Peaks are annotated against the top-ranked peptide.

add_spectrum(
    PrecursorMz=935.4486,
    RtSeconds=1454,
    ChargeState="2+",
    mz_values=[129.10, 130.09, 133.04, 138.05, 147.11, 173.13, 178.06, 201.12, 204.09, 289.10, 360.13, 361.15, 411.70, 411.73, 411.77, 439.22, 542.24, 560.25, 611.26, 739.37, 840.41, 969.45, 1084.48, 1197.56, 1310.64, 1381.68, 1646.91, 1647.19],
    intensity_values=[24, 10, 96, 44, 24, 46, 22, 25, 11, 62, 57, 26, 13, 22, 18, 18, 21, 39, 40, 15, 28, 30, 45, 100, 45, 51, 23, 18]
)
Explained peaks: y(1) +K 147.11; y(3) +YE 439.22; y(5) +GD 611.26; y(6) +K 739.37; y(7) +T 840.41; y(8) +E 969.45; y(9) +D 1084.48; y(10) +L 1197.56; y(11) +I 1310.64; y(12) +A 1381.68; b(2) +SL 201.12; b(3) +C[+57.0215] 361.15; b(5) +QA 560.25; y(1)-H2O 129.10; y(1)-NH3 130.09; b(5)-H2O 542.24; a(2) 173.13; internal C[+57.0215]Q 289.10; internal C[+57.0215]QA 360.13; imm C(cam) 133.04
Sequence: SLC[+57.0215]QAILDETKGDYEK
Estimated confidence: 99%
Calculated mass: 1868.8826 Da
Explained intensity: 82%
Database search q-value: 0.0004
Measured neutral mass: 1868.883 Da
Residues the ladder does not order: S1-L2, G12-D13, Y14-E15

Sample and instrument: Organism(s): Homo sapiens. Sample details: material: neutrophil extracellular trap proteins (nuclease-released); treatment: PMA (phorbol 12-myristate 13-acetate); dose: 50 nM; time: 4 h stimulation; medium: RPMI 1640 with 2% human AB serum. The digesting enzyme was trypsin. For these measurements the instrument was Q Exactive.